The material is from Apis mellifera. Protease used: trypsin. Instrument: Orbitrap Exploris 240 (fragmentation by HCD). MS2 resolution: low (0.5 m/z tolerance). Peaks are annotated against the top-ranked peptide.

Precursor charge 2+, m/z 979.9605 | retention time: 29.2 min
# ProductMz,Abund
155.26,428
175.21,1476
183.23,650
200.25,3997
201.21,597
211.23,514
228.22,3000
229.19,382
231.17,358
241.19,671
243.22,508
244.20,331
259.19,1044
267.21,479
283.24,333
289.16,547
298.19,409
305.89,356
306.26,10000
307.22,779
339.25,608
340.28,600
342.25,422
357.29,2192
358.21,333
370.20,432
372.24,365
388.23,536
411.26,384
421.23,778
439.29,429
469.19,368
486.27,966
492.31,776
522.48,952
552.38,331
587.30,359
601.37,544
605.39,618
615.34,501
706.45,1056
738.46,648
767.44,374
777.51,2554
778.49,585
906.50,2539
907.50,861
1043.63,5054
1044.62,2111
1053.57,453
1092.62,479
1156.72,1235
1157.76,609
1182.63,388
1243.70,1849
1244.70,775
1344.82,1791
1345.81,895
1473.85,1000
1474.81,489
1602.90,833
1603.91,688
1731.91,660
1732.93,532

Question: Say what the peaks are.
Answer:
| m/z | ion |
|---|---|
| 175.21 | y1 |
| 200.25 | a2 |
| 211.23 | b2-NH3 |
| 228.22 | b2 |
| 289.16 | y2-NH3 |
| 306.26 | y2 |
| 339.25 | b3-H2O |
| 357.29 | b3 |
| 358.21 | b3 isotope |
| 421.23 | y3 |
| 469.19 | b4-NH3 |
| 486.27 | b4 |
| 492.31 | y4 |
| 522.48 | y9++ |
| 605.39 | y5 |
| 615.34 | b5 |
| 706.45 | y6 |
| 777.51 | y7 |
| 778.49 | y7 isotope |
| 906.50 | y8 |
| 907.50 | y8 isotope |
| 1043.63 | y9 |
| 1044.62 | y9 isotope |
| 1053.57 | b9 |
| 1156.72 | y10 |
| 1157.76 | y10 isotope |
| 1182.63 | b10 |
| 1243.70 | y11 |
| 1244.70 | y11 isotope |
| 1344.82 | y12 |
| 1345.81 | y12 isotope |
| 1473.85 | y13 |
| 1474.81 | y13 isotope |
| 1602.90 | y14 |
| 1603.91 | y14 isotope |
| 1731.91 | y15 |
| 1732.93 | y15 isotope |

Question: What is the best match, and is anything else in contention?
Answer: NLEEETSIHEATLADMR
Confidence: confident
Not ruled out: none in contention

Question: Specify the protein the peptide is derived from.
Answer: Myosin heavy chain, non-muscle isoform X1 (412092, A0A7M7GY82), residues 1195 to 1211.

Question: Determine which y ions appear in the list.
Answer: y1, y2, y3, y4, y5, y6, y7, y8, y9, y10, y11, y12, y13, y14 and y15.

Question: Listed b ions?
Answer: b2, b3, b4, b5, b9 and b10.

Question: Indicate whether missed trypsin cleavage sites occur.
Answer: It has none.